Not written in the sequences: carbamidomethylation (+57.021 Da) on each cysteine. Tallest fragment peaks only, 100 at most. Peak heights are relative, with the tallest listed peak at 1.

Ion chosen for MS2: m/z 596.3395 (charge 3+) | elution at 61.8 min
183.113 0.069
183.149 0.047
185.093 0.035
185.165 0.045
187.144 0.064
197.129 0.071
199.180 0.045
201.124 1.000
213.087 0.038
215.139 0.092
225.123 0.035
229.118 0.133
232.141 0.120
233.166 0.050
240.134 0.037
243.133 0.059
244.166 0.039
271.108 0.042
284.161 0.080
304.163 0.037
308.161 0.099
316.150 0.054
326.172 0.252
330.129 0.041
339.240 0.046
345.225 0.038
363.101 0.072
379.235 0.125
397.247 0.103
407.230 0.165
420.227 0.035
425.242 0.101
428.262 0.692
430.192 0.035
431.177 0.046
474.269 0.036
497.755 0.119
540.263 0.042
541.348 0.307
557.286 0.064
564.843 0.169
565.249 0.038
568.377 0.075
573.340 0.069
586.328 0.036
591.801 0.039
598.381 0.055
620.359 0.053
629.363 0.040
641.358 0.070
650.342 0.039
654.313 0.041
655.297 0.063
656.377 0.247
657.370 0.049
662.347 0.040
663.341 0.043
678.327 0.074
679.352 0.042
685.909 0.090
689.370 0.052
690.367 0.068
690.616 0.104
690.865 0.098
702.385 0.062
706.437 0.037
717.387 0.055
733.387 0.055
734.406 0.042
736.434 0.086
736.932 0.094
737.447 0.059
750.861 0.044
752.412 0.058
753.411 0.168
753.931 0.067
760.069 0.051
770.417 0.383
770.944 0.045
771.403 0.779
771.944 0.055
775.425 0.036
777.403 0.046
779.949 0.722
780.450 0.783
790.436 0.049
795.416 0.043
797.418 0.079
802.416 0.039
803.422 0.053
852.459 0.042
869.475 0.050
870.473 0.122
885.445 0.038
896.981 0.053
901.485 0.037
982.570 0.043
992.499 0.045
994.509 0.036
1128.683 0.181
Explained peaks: 201.124 = a2 | 229.118 = b2 | 316.150 = b3 | 339.240 = int(PLK) | 420.227 = y3 | 564.843 = y9++ | 620.359 = y10-H2O++ | 629.363 = y10++ | 662.347 = y5 | 685.909 = y11++ | 736.434 = y12++ | 736.932 = y12++ 13C | 770.944 = y13-H2O++ | 779.949 = y13++ | 780.450 = y13++ 13C | 790.436 = y6 | 869.475 = b8 | 1128.683 = y9
Peptide call: DISTLEPLKKLECLK (very strong)
Formula: C79H139N19O25S
Theoretical neutral mass: 1785.9910 Da
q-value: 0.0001
Measured neutral mass: 1785.997 Da
Residues whose order the peaks leave open: D1-I2, P7-L8, L11-E12, C13-K15

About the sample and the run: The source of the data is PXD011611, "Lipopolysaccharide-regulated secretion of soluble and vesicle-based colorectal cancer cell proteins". The origin of the sample is Homo sapiens. Sample details: health: colorectal cancer. Protease: trypsin. MS/MS on Q Exactive, fragmentation by HCD.